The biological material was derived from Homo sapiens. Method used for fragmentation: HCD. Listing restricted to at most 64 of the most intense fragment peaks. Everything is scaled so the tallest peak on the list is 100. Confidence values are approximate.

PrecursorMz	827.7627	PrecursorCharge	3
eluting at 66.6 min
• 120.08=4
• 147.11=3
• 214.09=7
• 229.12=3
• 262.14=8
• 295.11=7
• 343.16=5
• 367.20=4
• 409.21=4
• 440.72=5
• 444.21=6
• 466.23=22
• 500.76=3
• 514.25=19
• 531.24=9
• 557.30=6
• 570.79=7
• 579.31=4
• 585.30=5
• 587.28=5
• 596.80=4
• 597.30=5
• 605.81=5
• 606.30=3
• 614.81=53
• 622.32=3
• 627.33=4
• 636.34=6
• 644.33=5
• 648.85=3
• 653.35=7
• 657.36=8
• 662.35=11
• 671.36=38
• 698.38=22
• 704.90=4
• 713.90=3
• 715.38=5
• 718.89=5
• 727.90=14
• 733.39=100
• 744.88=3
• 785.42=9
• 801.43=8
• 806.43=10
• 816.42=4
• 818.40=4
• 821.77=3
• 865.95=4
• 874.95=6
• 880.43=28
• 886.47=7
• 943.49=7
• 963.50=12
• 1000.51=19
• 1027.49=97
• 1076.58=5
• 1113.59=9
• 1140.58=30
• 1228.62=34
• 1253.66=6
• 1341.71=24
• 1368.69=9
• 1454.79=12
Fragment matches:
mz,ion
147.11,y1 +K
262.14,y2 +D
409.21,y3 +F
466.23,y4 +G
579.31,y5 +L
636.34,y6 +G
733.39,y7 +P
367.20,y7++
880.43,y8 +M[Oxidation]
440.72,y8++
1027.49,y9 +F
1140.58,y10 +I
570.79,y10++
1253.66,y11 +L
627.33,y11++
1368.69,y12 +D
585.30,b5
698.38,b6 +L
785.42,b7 +S
886.47,b8 +T
943.49,b9 +G
1000.51,b10 +G
500.76,b10++
1113.59,b11 +L
557.30,b11++
1228.62,b12 +D
614.81,b12++
1341.71,b13 +L
671.36,b13++
1454.79,b14 +I
727.90,b14++
801.43,b15++ +F
874.95,b16++ +M[Oxidation]
715.38,y7-H2O
963.50,y9-CH4SO
1076.58,y10-CH4SO
605.81,b12-H2O++
606.30,b12-NH3++
662.35,b13-H2O++
718.89,b14-H2O++
865.95,b16-H2O++
806.43,p-CH4SO+++
229.12,internal LD
295.11,internal FM[Oxidation]
343.16,internal GGLD
587.28,internal PGLGFD
120.08,immonium F
Proposed sequence: VREEALSTGGLDLIFM[Oxidation]PGLGFDK
Estimated probability: 99%
Close rivals: none in contention
PTMs: oxidation on M16 | Calculated mass: 2480.2621 Da | Protein match: 5-formyltetrahydrofolate cyclo-ligase (MTHFS, P49914) | Location: 119-141 | Taxon: Homo sapiens | Observed mass: 2480.266 Da | Stretches of unproven order: V1-A5